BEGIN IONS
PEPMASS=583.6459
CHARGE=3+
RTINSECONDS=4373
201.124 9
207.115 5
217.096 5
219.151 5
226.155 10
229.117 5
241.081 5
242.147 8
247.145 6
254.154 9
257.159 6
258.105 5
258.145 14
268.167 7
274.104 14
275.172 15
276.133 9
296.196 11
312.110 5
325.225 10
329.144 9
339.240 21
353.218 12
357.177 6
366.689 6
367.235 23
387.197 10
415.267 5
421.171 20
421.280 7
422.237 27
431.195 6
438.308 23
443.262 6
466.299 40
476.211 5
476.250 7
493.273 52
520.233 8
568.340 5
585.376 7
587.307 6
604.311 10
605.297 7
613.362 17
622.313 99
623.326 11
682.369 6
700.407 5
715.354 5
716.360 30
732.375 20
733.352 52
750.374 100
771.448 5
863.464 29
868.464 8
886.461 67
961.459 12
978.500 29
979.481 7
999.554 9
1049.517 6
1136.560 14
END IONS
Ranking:
- LGPVVFSADIQEAFQK | 0.99
Mods: none | Calculated mass: 1747.9145 Da | Mass error: +0.8 ppm | Bond coverage: 12 of 15 | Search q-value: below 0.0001 | Protein: Globin domain-containing protein (LOC110486352, A0A8C7TAK3) | Measured neutral mass: 1747.916 Da
Fragment annotation:
y2 275.172
y3 422.237
y4 493.273
y4^2 247.145
y5 622.313
y6 750.374
y7 863.464
y8 978.500
y9 1049.517
y10 1136.560
b3 268.167
b4 367.235
b5 466.299
b6 613.362
b7 700.407
b8 771.448
b9 886.461
b10 999.554
y2-H2O 257.159
y2-NH3 258.145
y4-NH3 476.250
y5-H2O 604.311
y5-NH3 605.297
y6-H2O 732.375
y6-NH3 733.352
y6-H2O^2 366.689
y8-NH3 961.459
b9-H2O 868.464
a4 339.240
a5 438.308
a6 585.376
int(DI-CO) 201.124
int(DI) 229.117
int(SAD) 274.104
int(FQ) 276.133
int(PVV) 296.196
int(QEA) 329.144
int(GPVV) 353.218
int(DIQ) 357.177
int(FSAD) 421.171

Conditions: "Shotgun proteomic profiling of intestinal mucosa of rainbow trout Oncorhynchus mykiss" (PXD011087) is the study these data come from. Origin (species): Oncorhynchus mykiss. Recorded for this sample: material: posterior intestinal mucosa; treatment: Yersinia ruckeri biotype 2 (A7959-11) bath exposure; time: 3 days post exposure; extract: FASP tryptic digest. Enzyme used for proteolysis: trypsin. Which instrument? TripleTOF 5600.